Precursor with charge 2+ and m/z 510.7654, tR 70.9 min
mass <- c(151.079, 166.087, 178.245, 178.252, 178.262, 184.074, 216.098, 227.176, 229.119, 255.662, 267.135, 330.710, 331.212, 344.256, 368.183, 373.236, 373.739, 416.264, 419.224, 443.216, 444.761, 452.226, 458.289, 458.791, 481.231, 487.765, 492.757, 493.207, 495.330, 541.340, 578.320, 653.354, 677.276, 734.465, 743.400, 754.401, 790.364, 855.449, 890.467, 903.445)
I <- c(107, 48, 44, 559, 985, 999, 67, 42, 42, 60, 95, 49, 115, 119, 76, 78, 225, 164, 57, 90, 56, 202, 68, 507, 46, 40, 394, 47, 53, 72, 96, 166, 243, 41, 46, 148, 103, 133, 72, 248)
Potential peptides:
- VEVDPITTF [near certain, 99%]
Modified residues: none
Molecular formula: C47H73N9O16
Backbone bonds with an ion: 5 of 8
Protein match: Collagen alpha-1(XIV) chain (COL14A1, Q05707)
Protein's organism: Homo sapiens
Order not shown by the fragments: V1-E2, V3-D4, P5-I6
Annotation:
* 166.087 = y1
* 229.119 = b2
* 267.135 = y2
* 368.183 = y3
* 443.216 = b4
* 578.320 = y5
* 653.354 = b6
* 754.401 = b7
* 855.449 = b8
* 903.445 = y8-H2O
Another precursor seems to contribute: GLKELSDFL, charge 2, m/z 511.28; its peaks: y4 481.231, b5 541.340, b7 743.400, b8 890.467

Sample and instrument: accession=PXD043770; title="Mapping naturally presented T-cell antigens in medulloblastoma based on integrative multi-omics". Source species: Homo sapiens. Sample conditions: material: brain tumor tissue; clinical group: medulloblastoma; extract: HLA class I immunoprecipitation (W6/32). The workflow contained no protease digestion step. The spectra come from Orbitrap Fusion Lumos, and fragmentation was by CID.